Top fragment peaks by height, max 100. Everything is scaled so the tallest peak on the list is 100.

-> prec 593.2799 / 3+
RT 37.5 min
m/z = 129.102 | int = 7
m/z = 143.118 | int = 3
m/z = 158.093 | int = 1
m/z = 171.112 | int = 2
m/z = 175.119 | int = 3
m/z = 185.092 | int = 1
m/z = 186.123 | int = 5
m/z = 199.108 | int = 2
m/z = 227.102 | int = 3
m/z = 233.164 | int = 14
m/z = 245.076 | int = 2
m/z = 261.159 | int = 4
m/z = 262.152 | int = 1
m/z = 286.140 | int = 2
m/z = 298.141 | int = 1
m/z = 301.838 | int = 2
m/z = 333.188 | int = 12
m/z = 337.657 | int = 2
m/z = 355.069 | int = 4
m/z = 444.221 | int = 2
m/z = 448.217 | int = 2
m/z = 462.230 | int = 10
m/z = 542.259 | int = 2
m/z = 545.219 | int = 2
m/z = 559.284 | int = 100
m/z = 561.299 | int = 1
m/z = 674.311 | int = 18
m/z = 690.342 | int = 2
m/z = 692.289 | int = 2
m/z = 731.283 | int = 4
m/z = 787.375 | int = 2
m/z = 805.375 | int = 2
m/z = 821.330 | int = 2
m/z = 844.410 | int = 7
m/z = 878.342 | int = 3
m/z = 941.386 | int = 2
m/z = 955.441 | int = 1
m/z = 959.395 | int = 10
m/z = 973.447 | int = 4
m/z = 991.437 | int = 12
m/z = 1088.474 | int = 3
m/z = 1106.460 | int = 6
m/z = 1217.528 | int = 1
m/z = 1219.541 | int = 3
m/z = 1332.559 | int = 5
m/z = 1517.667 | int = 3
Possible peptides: {"IFGKN[Deamidated]EDEGLDPEASR": "secure"}
Modifications: deamidation on N5
Formula: C75H116N20O30
Calculated mass: 1776.8166 Da
Mass error: +0.7 ppm
Share of listed intensity explained: 84%
Bonds covered: 13 of 15
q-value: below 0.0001
Precursor neutral mass: 1776.818 Da
Order taken from the database: I1-F2, G3-K4
Fragment annotation:
175.119 → y1 +R
262.152 → y2 +S
333.188 → y3 +A
462.230 → y4 +E
559.284 → y5 +P
674.311 → y6 +D
337.657 → y6++
844.410 → y8 +GL
973.447 → y9 +E
1088.474 → y10 +D
1217.528 → y11 +E
1332.559 → y12 +N[Deamidated]
1517.667 → y14 +GK
261.159 → b2 +IF
561.299 → b5 +GKN[Deamidated]
690.342 → b6 +E
805.375 → b7 +D
991.437 → b9 +EG
1219.541 → b11 +LD
158.093 → y1-NH3
444.221 → y4-H2O
542.259 → y5-NH3
955.441 → y9-H2O
787.375 → b7-H2O
233.164 → a2
143.118 → internal GL-CO
171.112 → internal GL
186.123 → internal GK
199.108 → internal PE-CO
227.102 → internal PE
245.076 → internal N[Deamidated]E
286.140 → internal GLD
298.141 → internal PEA
448.217 → internal FGKN[Deamidated]

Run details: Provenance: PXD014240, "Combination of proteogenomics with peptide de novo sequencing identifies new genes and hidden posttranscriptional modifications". Organism(s): Sordaria macrospora. Experimental condition: strain: R19027 (wild type); genotype: wild type; genome: PRJNA391581; material: mycelium; time: 7 days; medium: BMM liquid medium; method: trypsin digestion, pH 8. Proteolysis was carried out with trypsin.